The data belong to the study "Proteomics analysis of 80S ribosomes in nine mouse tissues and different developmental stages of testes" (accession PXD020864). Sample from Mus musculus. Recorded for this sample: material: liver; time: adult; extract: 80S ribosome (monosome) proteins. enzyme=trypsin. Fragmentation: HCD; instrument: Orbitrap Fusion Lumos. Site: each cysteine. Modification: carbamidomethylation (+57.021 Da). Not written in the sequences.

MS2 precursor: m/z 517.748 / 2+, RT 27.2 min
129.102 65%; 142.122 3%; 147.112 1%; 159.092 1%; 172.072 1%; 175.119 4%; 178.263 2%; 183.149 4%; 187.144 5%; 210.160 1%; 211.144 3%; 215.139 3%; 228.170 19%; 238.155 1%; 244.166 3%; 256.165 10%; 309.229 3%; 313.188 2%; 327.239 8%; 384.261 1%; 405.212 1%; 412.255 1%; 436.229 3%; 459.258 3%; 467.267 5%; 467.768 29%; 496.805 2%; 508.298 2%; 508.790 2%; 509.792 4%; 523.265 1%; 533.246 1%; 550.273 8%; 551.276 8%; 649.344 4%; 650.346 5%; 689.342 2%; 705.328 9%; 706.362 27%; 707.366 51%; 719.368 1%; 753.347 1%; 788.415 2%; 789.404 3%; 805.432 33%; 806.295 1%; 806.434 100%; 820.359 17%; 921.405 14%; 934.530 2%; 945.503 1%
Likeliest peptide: ITDWNTER
P(correct): 90%
Modifications: none
Molecular formula: C44H67N13O16
Bonds covered: 5 of 7
Order taken from the database: W4-N5, T6-E7
Peaks accounted for:
129.102 65% = ?; 142.122 3% = ?; 147.112 1% = ?; 159.092 1% = W immonium; 172.072 1% = ?; 175.119 4% = y1; 178.263 2% = ?; 183.149 4% = ?; 187.144 5% = a2; 210.160 1% = ?; 211.144 3% = ?; 215.139 3% = b2; 228.170 19% = ?; 238.155 1% = ?; 244.166 3% = ?; 256.165 10% = ?; 309.229 3% = ?; 313.188 2% = ?; 327.239 8% = ?; 384.261 1% = ?; 405.212 1% = y3; 412.255 1% = ?; 436.229 3% = ?; 459.258 3% = ?; 467.267 5% = ?; 467.768 29% = ?; 496.805 2% = ?; 508.298 2% = ?; 508.790 2% = ?; 509.792 4% = ?; 523.265 1% = ?; 533.246 1% = ?; 550.273 8% = ?; 551.276 8% = ?; 649.344 4% = ?; 650.346 5% = ?; 689.342 2% = ?; 705.328 9% = y5; 706.362 27% = ?; 707.366 51% = ?; 719.368 1% = ?; 753.347 1% = ?; 788.415 2% = ?; 789.404 3% = ?; 805.432 33% = ?; 806.295 1% = ?; 806.434 100% = ?; 820.359 17% = y6; 921.405 14% = y7; 934.530 2% = ?; 945.503 1% = ?
Probably co-isolated: VKVGVNGFGR, charge 2, m/z 516.80; its peaks: b2 = 228.17, b3 = 327.24, b4 = 384.26, y4 = 436.23, y5 = 550.27, y6 = 649.34, y7 = 706.36, y8 = 805.43